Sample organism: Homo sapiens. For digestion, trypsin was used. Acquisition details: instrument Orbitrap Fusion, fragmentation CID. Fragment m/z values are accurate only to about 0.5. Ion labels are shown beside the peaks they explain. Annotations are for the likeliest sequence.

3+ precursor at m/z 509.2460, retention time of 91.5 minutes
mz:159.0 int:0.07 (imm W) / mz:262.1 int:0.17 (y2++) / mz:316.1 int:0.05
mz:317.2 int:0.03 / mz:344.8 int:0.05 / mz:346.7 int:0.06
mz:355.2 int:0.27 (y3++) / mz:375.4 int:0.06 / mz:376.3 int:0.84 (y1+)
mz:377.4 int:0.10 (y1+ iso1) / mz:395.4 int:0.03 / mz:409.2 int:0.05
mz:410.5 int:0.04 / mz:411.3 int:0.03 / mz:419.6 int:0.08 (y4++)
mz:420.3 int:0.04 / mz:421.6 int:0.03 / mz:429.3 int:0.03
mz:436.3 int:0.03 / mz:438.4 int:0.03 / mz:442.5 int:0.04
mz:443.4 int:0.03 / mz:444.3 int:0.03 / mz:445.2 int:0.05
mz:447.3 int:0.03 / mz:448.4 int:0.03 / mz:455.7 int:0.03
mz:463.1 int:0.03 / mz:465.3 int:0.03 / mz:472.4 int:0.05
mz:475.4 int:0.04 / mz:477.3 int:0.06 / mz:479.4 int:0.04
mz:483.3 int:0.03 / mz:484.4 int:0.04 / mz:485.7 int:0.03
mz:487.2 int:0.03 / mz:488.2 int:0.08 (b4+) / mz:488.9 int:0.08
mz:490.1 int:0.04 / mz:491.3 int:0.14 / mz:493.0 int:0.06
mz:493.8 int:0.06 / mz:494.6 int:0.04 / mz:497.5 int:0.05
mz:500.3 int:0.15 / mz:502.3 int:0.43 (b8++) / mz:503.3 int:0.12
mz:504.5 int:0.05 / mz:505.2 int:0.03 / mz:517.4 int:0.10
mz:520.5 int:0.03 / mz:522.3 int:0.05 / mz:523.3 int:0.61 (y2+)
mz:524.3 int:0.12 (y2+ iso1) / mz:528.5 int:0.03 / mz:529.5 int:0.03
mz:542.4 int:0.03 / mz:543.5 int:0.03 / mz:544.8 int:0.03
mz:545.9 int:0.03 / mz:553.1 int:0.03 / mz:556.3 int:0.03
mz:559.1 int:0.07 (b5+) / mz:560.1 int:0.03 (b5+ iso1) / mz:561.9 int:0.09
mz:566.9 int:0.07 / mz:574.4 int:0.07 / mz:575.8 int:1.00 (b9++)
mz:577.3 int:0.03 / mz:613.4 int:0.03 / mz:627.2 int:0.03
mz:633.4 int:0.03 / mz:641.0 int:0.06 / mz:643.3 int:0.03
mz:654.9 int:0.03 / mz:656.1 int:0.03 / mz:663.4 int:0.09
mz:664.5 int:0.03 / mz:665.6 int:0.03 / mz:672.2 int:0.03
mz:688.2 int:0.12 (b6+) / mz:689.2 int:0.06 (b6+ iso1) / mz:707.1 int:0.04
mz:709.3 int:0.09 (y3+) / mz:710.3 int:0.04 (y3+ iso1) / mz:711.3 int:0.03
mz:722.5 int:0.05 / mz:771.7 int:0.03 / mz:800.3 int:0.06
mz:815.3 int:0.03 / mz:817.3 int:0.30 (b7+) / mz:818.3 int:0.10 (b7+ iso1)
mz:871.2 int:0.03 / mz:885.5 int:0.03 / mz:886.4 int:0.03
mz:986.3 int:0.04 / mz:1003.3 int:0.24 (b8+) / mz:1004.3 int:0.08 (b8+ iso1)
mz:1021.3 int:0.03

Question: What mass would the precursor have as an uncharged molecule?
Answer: 1524.716 Da = 3 × (m/z − 1.00728).

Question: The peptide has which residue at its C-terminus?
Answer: It is lysine (K).

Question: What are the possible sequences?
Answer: NMQNAEEWFK[TMT6plex], 99%

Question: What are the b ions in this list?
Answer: b4, b5, b6, b7, b8 and b9.

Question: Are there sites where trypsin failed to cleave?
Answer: Zero missed sites.

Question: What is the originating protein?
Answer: Neurofilament light polypeptide (NEFL, P07196), residues 272 to 281.

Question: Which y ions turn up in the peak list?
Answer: y1, y2, y3 and y4.